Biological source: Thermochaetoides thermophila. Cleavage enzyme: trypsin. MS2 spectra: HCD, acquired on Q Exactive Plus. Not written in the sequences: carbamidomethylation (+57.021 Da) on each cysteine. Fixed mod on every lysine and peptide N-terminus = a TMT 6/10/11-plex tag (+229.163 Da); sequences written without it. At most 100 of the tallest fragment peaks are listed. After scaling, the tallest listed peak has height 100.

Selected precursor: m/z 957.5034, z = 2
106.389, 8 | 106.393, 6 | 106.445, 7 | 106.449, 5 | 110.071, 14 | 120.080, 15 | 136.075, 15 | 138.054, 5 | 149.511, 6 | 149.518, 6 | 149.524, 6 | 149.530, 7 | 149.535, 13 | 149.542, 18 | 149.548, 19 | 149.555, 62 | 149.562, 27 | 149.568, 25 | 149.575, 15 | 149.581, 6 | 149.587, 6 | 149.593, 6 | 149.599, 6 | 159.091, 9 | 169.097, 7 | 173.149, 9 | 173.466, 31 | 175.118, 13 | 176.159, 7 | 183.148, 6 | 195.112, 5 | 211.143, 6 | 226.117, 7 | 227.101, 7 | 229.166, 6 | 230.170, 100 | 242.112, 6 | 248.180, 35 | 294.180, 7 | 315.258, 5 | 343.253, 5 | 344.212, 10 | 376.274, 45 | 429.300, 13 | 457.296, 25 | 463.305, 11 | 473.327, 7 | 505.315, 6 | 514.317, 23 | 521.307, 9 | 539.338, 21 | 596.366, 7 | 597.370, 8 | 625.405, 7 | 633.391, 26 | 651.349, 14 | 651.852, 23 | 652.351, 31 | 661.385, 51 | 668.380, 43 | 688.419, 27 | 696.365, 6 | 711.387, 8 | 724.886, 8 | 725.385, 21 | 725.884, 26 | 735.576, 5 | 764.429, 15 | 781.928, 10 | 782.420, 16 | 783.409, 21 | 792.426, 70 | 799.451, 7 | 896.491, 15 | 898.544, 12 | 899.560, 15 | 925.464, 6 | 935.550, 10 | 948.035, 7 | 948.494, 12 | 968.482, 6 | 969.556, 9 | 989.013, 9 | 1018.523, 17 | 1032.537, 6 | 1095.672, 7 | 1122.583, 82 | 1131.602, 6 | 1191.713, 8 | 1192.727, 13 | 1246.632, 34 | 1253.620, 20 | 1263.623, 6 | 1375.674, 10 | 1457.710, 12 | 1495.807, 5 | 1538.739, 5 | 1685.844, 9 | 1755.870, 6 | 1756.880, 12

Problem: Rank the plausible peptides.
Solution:
1) GGLGFMPELDEYK | near certain, 99%

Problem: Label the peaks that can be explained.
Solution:
230.170: tag ion
1122.583: y(7)
792.426: b(6)
661.385: b(5)
376.274: y(1)
668.380: y(3)
1246.632: b(10)
633.391: a(5)
457.296: b(3)
514.317: b(4)
783.409: y(4)
539.338: y(2)
1253.620: y(8)
1018.523: b(8)
120.080: imm. F
136.075: imm. Y
896.491: y(5)
764.429: a(6)
651.349: y(3)-17
429.300: a(3)
1457.710: y(10)
948.494: prec-18^2
1375.674: b(11)
344.212: b(2)
1131.602: b(9)
1538.739: b(12)

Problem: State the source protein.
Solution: Succinate dehydrogenase assembly factor 2, mitochondrial (CTHT_0051880, G0SDI2, Chaetomium thermophilum), residues 192 to 204.